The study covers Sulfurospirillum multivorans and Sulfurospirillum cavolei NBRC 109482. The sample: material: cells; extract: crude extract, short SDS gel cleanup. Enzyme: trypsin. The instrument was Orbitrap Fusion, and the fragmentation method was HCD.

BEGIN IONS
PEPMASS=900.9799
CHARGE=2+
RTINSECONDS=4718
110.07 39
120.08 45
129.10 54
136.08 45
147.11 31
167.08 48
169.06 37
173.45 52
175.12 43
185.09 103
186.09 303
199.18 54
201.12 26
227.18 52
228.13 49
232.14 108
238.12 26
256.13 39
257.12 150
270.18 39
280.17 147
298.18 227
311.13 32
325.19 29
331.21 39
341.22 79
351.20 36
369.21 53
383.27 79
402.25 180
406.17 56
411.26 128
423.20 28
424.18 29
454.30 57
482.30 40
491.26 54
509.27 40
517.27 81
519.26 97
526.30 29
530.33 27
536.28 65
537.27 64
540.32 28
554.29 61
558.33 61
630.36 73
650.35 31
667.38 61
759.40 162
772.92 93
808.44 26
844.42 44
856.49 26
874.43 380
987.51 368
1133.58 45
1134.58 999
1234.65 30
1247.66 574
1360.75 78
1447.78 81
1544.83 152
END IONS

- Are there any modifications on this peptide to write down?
  No, nothing to report.

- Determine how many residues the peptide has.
  Peptide length = 17 residues.

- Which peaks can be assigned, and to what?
  175.12: y1 +R
232.14: y2 +G
331.21: y3 +V
402.25: y4 +A
517.27: y5 +D
630.36: y6 +I
759.40: y7 +E
874.43: y8 +D
987.51: y9 +I
1134.58: y10 +F
1247.66: y11 +I
1360.75: y12 +I
1447.78: y13 +S
1544.83: y14 +P
772.92: y14 2+
808.44: y15 2+ +A
186.09: b2 +AN
257.12: b3 +A
554.29: b6 +PSI
667.38: b7 +I
169.06: b2-NH3
423.20: b5-H2O
424.18: b5-NH3
536.28: b6-H2O
537.27: b6-NH3
650.35: b7-NH3
526.30: a6
167.08: internal PS-H2O
185.09: internal PS
199.18: internal II-CO
201.12: internal SI
227.18: internal II
228.13: internal AVG
238.12: internal APS-H2O
256.13: internal APS
280.17: internal PSI-H2O
298.18: internal PSI
369.21: internal APSI
411.26: internal PSII
558.33: internal PSIIF
120.08: F immonium

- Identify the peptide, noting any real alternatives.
  1. ANAPSIIFIDEIDAVGR, 99%